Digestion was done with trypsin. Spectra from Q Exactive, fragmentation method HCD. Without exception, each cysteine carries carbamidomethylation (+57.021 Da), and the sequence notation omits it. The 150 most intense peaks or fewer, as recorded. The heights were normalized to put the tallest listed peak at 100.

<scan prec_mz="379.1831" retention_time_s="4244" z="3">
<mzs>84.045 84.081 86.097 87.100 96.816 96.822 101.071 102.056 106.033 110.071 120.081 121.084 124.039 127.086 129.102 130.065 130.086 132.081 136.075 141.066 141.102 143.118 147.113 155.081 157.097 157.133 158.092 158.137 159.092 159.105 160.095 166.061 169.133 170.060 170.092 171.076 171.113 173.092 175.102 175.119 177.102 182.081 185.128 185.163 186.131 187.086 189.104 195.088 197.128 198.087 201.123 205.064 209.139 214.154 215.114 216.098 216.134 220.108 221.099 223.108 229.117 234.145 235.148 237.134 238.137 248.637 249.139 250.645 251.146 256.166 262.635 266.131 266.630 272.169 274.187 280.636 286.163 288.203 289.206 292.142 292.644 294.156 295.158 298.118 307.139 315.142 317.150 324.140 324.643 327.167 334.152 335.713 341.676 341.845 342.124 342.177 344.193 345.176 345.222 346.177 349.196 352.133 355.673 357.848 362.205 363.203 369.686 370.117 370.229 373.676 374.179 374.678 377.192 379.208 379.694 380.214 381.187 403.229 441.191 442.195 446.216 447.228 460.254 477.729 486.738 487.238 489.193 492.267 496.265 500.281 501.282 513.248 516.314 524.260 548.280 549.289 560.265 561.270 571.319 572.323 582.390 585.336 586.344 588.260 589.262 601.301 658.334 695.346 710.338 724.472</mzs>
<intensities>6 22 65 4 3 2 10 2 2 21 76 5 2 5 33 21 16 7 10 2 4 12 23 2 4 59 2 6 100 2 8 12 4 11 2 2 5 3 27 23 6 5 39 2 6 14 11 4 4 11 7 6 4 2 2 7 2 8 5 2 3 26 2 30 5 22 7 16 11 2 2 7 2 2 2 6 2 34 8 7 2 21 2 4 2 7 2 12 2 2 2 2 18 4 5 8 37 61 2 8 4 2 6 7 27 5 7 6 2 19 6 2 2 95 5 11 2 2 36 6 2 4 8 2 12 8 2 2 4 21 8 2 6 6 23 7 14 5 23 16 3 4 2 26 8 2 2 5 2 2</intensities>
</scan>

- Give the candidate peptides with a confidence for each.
  VHGM(ox)FWQSK 99%

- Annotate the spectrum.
  84.05 immonium Q-NH3; 84.08 immonium K-NH3; 101.07 immonium Q; 110.07 immonium H; 120.08 immonium F; 121.08 immonium F M+1; 129.10 y1-H2O; 130.09 y1-NH3; 147.11 y1; 159.09 immonium W; 160.10 immonium W M+1; 173.09 y3-NH3 2+; 195.09 internal HG; 198.09 internal QS-H2O; 205.06 internal GM(ox); 209.14 a2; 216.10 internal QS; 216.13 y2-H2O; 221.10 b4 2+; 234.15 y2; 235.15 y2 M+1; 237.13 b2; 238.14 b2 M+1; 266.13 y4-NH3 2+; 294.16 b3; 295.16 b3 M+1; 334.15 internal FW; 342.12 internal HGM(ox); 344.19 y3-H2O; 345.18 y3-NH3; 346.18 y3-NH3 M+1; 352.13 internal GM(ox)F; 357.85 precursor-CH4SO 3+; 362.21 y3; 377.19 b4-CH4SO; 441.19 b4; 442.20 b4 M+1; 489.19 internal HGM(ox)F; 524.26 b5-CH4SO; 548.28 y4; 560.27 a5; 561.27 a5 M+1; 588.26 b5; 589.26 b5 M+1; 695.35 y5; 710.34 b6-CH4SO
Likely co-fragmented peptide: ALAPDLR/2 at m/z 378.22, with 175.12 y1; 185.13 b2; 256.17 b3; 288.20 y2; 403.23 y3; 500.28 y4; 571.32 y5